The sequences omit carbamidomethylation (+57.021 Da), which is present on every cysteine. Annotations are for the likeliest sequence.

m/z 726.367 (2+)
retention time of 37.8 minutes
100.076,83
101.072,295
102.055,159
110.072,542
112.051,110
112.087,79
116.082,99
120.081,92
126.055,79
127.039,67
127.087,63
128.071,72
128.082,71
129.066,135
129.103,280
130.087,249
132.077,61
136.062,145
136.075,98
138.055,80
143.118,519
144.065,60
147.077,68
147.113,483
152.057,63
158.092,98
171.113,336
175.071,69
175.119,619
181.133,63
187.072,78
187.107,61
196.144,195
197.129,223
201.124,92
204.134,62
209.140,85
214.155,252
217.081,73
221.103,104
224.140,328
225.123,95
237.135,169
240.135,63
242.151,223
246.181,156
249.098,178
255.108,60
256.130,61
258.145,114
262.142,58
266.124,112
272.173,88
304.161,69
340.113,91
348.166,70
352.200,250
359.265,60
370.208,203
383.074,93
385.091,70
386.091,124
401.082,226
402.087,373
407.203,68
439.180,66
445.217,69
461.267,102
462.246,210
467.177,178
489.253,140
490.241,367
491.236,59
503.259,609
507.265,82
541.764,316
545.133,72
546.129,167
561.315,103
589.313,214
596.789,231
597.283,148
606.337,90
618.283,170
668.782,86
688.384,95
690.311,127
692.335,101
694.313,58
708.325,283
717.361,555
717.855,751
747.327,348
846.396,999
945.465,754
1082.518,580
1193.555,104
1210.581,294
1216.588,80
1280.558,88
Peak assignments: a1 101.072; imm. E 102.055; imm. H 110.072; imm. R-NH3 112.087; y1-NH3 158.092; y1 175.119; int DA 187.072; int HV-CO 209.140; a2 214.155; b2-H2O 224.140; b2-NH3 225.123; int HV 237.135; b2 242.151; int QH 266.124; y2 304.161; b3-H2O 352.200; b3 370.208; b4-H2O 489.253; b4-NH3 490.241; y4 503.259; b4 507.265; y9++ 541.764; b5-NH3 589.313; y10-H2O++ 596.789; y10-NH3++ 597.283; b5 606.337; y5 618.283; b6-NH3 688.384; prec-H2O++ 717.361; prec-NH3++ 717.855; y6 747.327; y7 846.396; y8 945.465; y9 1082.518; y10-NH3 1193.555; y10 1210.581
Proposed peptide: QLQHVVEDAQER, very high
Modified residues: none
Chemical formula: C60H98N20O22
Explained intensity: 57%
Backbone bonds with an ion: 9 of 11
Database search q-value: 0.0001
Organism: Caenorhabditis elegans
Order taken from the database: Q1-L2, A9-Q10

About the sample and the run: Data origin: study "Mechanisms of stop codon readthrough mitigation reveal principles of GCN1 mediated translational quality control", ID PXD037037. Species listed for the study: Caenorhabditis elegans and Homo sapiens. The digesting enzyme was trypsin. Instrument: Q Exactive HF; fragmentation: HCD.